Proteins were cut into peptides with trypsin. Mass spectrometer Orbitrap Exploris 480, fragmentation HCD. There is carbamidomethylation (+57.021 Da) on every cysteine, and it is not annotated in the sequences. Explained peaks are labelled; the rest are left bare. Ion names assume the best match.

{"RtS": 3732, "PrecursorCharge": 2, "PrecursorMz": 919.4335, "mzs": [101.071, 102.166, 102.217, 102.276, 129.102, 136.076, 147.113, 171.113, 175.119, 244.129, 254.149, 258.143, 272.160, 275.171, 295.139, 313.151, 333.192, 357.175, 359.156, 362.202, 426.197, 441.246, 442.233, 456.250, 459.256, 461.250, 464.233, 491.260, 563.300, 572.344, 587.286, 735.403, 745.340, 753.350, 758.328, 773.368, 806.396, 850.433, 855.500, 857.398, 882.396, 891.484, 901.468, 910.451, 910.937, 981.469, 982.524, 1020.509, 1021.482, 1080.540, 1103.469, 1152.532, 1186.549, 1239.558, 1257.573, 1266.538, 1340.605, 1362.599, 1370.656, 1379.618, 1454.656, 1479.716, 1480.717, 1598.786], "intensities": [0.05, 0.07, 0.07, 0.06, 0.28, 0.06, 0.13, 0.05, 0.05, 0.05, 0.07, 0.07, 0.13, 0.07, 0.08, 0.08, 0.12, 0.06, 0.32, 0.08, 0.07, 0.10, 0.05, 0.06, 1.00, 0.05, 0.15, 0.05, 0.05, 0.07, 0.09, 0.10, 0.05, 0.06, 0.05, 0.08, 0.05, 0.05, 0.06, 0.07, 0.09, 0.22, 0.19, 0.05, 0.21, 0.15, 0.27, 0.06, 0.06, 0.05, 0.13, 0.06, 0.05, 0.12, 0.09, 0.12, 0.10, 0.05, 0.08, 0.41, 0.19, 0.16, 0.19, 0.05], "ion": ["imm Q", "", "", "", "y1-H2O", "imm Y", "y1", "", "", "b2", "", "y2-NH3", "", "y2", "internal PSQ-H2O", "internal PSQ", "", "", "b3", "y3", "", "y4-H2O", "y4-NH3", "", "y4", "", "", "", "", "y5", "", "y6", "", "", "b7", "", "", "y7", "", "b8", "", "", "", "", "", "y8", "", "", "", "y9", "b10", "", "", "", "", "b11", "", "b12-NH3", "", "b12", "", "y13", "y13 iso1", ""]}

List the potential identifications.
#1 KDDPSSQVMDYIPSQK (firm)

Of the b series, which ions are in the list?
b2, b3, b7, b8, b10, b11 and b12.